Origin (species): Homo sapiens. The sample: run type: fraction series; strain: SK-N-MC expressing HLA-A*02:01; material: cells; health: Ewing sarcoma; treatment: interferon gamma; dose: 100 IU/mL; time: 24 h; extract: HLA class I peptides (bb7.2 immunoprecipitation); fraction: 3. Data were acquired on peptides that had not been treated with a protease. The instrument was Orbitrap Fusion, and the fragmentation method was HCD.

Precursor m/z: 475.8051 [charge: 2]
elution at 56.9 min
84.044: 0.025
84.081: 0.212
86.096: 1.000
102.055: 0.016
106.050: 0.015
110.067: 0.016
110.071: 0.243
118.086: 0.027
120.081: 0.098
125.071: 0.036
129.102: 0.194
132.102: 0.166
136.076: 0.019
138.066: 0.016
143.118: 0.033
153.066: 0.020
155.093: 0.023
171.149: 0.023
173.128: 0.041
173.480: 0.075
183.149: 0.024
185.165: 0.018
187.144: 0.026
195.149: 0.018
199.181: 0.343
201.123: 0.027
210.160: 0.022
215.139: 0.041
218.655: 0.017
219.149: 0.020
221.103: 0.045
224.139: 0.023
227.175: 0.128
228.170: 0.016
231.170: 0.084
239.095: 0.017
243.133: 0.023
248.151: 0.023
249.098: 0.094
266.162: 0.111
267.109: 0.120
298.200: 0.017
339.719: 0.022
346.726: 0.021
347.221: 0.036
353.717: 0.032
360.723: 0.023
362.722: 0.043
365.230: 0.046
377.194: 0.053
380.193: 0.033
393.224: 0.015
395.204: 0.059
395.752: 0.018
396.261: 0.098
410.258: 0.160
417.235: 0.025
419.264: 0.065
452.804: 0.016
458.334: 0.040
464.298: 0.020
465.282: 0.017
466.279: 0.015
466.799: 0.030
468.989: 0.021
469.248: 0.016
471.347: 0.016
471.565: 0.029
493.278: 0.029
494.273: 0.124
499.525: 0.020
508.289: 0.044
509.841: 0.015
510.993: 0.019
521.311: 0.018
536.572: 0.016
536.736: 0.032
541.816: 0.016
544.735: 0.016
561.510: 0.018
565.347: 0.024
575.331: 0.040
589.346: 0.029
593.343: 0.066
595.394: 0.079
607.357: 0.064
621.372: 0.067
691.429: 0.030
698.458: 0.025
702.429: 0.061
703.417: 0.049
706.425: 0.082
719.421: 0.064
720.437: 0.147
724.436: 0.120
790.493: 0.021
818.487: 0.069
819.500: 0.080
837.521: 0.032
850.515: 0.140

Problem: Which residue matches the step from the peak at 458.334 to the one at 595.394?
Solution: The gap equals 137.060 and corresponds to histidine (H), which has a residue mass of 137.059.

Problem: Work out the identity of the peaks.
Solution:
immonium L/I 86.10
a2 199.18
immonium H 110.07
immonium K-NH3 84.08
y1 132.10
b7++ 410.26
b6 720.44
b2 227.18
internal EHKV 494.27
internal EH 267.11
y6 724.44
internal HK 266.16
internal EH-H2O 249.10
y2 231.17
y6-H2O 706.43
y5 595.39
b5 621.37
y7++ 419.26
b6-H2O 702.43
internal EHK 395.20
internal EHK-H2O 377.19
b6-NH3 703.42
internal HKV 365.23
internal LEHK 508.29
y6++ 362.72
internal LE-CO 215.14
y4 458.33
internal LEH 380.19
y7 837.52
y6-H2O++ 353.72
parent-H2O++ 466.80
b4 493.28
immonium E-H2O 84.04
internal LE 243.13
b6++ 360.72
internal HKVV 464.30
a4 465.28
y5++ 298.20
immonium E 102.06
internal KV 228.17

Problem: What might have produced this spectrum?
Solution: LLEHKVVL
Assignment confidence: 0.99
Also possible: none

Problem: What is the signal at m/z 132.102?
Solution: The ion observed at m/z 132.102 is y1. It represents the last residue (L), charge 1+.

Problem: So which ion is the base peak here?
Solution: It is immonium L/I at m/z 86.096: the immonium ion of leucine or isoleucine.